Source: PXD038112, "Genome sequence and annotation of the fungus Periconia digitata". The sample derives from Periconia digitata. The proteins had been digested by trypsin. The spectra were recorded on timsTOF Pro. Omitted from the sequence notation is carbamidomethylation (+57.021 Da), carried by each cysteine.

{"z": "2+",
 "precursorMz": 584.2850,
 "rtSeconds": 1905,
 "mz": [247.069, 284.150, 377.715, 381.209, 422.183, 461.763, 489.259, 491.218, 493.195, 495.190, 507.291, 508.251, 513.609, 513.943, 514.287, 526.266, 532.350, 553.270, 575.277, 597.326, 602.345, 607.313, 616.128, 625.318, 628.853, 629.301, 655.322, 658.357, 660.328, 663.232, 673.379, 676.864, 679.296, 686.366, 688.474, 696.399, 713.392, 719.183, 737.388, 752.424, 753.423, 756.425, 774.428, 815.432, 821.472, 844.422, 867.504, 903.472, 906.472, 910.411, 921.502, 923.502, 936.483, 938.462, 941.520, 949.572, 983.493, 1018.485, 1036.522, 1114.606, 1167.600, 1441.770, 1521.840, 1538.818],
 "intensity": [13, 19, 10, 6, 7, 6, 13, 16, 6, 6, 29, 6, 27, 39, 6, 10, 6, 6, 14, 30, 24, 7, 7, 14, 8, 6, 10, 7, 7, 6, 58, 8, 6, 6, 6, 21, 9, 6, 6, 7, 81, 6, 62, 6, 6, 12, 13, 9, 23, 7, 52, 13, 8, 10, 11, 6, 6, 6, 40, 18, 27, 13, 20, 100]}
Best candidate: MDFTALDINK
Probability correct: 0.99
Other candidates: none
Formula: C51H82N12O17S | Monoisotopic mass: 1166.5642 Da | Share of listed intensity explained: 29% | Bonds covered: 6 of 9 | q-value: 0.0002 | Protein: Polyketide synthase (PDIGIT_LOCUS2451, A0A9W4U5Z2) | Residues: 1495-1504 | Taxon: Periconia digitata
Annotated peaks: 247.07 (b2+); 489.26 (y4+); 495.19 (b4+); 575.28 (precursor-H2O++); 602.35 (y5+); 673.38 (y6+); 679.30 (b6+); 756.43 (y7-H2O+); 774.43 (y7+); 903.47 (y8-H2O+); 921.50 (y8+); 1036.52 (y9+)